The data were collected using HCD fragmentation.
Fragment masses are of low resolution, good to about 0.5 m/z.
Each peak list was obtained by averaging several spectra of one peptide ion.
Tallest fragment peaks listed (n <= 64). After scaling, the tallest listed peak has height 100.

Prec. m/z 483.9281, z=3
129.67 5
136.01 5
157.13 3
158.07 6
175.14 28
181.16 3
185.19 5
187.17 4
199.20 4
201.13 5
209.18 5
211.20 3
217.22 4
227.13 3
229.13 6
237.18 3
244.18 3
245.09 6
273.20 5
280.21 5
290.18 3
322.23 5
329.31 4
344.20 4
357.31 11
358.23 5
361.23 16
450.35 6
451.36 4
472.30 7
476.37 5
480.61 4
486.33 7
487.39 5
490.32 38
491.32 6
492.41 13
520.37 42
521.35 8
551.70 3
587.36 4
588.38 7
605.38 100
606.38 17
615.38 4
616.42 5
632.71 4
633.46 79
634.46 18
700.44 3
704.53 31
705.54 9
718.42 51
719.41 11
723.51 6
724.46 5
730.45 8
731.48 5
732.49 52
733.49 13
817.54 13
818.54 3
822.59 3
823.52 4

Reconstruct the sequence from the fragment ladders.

The precursor ion at m/z 483.9281 carries charge 3+, so its neutral mass is 1448.762 Da.

y series read C-terminus first; origin at water plus a proton (19.018):
y1 175.14: +156.12 = R
y2 290.18: +115.04 = D
y3 361.23: +71.05 = A
y4 490.32: +129.09 = E
y5 605.38: +115.06 = D
y6 718.42: +113.04 = L/I
y7 817.54: +99.12 = V
End of the y ladder to MH+: 632.23 = an unresolved gap

The b series goes from the N-terminus, and its starting value is a proton (1.007):
b ion 357.31: +356.30 = an unresolved gap
b ion 520.37: +163.06 = Y
b ion 633.46: +113.09 = L/I
b ion 732.49: +99.03 = V

Combined: [gap 356.30]YLVLDEADR. These steps give only the mass of each gap. Any L could be I.

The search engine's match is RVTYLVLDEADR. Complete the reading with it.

Gap 356.30 -> RVT (356.217)
The peptide's calculated mass is 1448.762 Da.

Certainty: secure
Peaks accounted for: y5 (605.38) | b5 (633.46) | b6 (732.49) | y6 (718.42) | b4 (520.37) | y4 (490.32) | y1 (175.14) | b5 isotope (634.46) | y5 isotope (606.38) | y3 (361.23) | b6 isotope (733.49) | y7 (817.54) | a4 (492.41) | b3 (357.31) | y6 isotope (719.41) | b4 isotope (521.35) | y4 isotope (491.32) | y2-NH3 (273.20) | b5-NH3 (616.42) | a3 (329.31) | y5-H2O (587.36) | y3-NH3 (344.20) | y2 (290.18) | y7 isotope (818.54)